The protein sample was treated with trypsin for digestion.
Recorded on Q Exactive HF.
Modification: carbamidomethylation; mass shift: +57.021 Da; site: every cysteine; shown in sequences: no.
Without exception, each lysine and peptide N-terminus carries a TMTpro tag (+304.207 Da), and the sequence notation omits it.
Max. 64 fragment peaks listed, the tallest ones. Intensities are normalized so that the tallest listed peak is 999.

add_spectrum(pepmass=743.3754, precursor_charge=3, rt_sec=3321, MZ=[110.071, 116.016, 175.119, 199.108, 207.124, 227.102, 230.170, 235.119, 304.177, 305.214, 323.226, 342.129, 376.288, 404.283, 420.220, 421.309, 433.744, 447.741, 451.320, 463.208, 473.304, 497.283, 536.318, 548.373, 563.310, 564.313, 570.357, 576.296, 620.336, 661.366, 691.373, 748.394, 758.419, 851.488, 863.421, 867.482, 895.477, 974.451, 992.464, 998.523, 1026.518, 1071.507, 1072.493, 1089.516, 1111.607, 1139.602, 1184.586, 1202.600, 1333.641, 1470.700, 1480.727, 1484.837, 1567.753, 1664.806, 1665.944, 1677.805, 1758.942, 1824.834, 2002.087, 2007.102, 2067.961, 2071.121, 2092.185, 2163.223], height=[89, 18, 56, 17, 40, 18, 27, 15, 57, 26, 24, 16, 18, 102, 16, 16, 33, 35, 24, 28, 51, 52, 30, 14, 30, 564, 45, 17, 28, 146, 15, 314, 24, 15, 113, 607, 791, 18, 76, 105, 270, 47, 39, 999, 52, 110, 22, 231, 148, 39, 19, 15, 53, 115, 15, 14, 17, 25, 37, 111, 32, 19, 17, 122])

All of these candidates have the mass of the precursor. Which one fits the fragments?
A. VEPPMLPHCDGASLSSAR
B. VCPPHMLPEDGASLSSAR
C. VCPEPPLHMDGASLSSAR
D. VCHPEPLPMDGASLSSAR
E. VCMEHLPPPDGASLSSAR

B. Matched fragment ions of the b and y series: 9 for A, 22 for B, 13 for C, 11 for D and 11 for E.

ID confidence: very high
Identified fragments: 1089.516 y11+ | 895.477 b5+ | 867.482 a5+ | 564.313 b2+ | 748.394 y8+ | 1026.518 b6+ | 1202.600 y12+ | 1333.641 y13+ | 661.366 b3+ | 1664.806 y16+ | 863.421 y9+ | 1139.602 b7+ | 998.523 a6+ | 404.283 b1+ | 110.071 H immonium | 992.464 y10+ | 175.119 y1+ | 1567.753 y15+ | 1111.607 a7+ | 1071.507 y11-H2O+ | 207.124 int PH-CO | 1470.700 y14+ | 1072.493 y11-NH3+ | 536.318 a2+ | 463.208 int PPHM | 620.336 y6+ | 305.214 cleaved tag | 1824.834 y17+ | 758.419 b4+ | 1184.586 y12-H2O+ | 1480.727 b10+ | 974.451 y10-H2O+ | 227.102 int PE | 376.288 a1+ | 199.108 int PE-CO | 576.296 int PPHML | 420.220 y4+ | 342.129 int PED | 691.373 y7+ | 235.119 int PH | 1677.805 b13-H2O+